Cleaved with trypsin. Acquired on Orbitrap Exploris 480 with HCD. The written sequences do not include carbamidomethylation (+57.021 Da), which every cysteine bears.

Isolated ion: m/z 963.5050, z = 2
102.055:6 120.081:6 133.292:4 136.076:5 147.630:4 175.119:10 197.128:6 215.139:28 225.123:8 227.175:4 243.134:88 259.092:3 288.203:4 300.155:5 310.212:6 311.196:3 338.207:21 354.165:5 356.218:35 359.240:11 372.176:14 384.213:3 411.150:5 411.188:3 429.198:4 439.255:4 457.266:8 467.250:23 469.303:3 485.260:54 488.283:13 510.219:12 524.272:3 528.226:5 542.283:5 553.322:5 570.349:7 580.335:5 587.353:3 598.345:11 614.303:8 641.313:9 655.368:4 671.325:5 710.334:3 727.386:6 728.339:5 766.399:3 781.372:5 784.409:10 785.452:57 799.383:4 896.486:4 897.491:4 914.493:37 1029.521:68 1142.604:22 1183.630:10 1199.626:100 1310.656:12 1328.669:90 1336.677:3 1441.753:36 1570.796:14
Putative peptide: ELLEIEGLDEPTVEALR
Match probability: 99%
Chemical formula: C84H140N20O31
Theoretical neutral mass: 1924.9993 Da
Precursor mass error: -2.0 ppm
Intensity explained: 86%
Cleavages seen: 14 of 16
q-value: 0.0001
Precursor neutral mass: 1924.995 Da
Order taken from the database: E1-L2, P11-T12
Fragment matches:
102.055 → a1
175.119 → y1
215.139 → a2
225.123 → b2-18
227.175 → int LL
243.134 → b2
288.203 → y2
300.155 → int IEG
338.207 → b3-18
354.165 → int EIE-18
356.218 → b3
359.240 → y3
372.176 → int EIE
429.198 → int EIEG
457.266 → a4
467.250 → b4-18
469.303 → int LLEI
485.260 → b4
488.283 → y4
570.349 → a5
580.335 → b5-18
587.353 → y5
598.345 → b5
727.386 → b6
766.399 → b7-18
784.409 → b7
785.452 → y7
896.486 → y8-18
897.491 → b8
914.493 → y8
1029.521 → y9
1142.604 → y10
1199.626 → y11
1310.656 → y12-18
1328.669 → y12
1441.753 → y13
1570.796 → y14